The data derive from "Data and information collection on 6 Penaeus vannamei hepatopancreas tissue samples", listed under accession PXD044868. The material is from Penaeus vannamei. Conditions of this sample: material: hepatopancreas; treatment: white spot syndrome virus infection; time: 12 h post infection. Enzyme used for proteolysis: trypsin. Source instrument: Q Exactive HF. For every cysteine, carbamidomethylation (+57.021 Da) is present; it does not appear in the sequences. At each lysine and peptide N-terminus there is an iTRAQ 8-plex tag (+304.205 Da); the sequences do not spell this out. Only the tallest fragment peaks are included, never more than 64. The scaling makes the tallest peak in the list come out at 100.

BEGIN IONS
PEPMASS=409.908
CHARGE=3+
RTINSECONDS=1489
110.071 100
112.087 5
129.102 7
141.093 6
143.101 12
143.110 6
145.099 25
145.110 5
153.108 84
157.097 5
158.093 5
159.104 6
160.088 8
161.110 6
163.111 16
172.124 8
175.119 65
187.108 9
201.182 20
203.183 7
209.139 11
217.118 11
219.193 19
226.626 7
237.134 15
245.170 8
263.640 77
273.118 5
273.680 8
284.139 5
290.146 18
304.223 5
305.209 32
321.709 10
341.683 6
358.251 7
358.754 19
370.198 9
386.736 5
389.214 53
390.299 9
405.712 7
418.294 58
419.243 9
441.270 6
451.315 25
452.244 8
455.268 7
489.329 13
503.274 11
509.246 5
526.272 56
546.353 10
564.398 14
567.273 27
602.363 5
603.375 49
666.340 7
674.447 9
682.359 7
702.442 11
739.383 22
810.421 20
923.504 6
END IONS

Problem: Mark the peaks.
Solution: Imm-H 110.071 | Imm-R-NH3 112.087 | internal-GV-CO 129.102 | internal-GV 157.097 | y1-NH3 158.093 | y1 175.119 | internal-VH-CO 209.139 | internal-VH 237.134 | y4++ 263.640 | y2-NH3 273.118 | y2 290.146 | cleaved tag 305.209 | y6++ 341.683 | y7++ 370.198 | y3 389.214 | a1 390.299 | y8++ 405.712 | b1 418.294 | b2 489.329 | y4-NH3 509.246 | y4 526.272 | b3 546.353 | b4 603.375 | a5 674.447 | y6 682.359 | b5 702.442 | y7 739.383 | y8 810.421

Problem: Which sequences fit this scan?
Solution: IAGGVHVDR (confidence 0.99)

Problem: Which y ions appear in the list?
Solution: y1, y2, y3, y4, y6, y7 and y8.

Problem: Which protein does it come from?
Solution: S-adenosylmethionine synthase (C7M84_003584, A0A3R7MAV7), residues 121 to 129.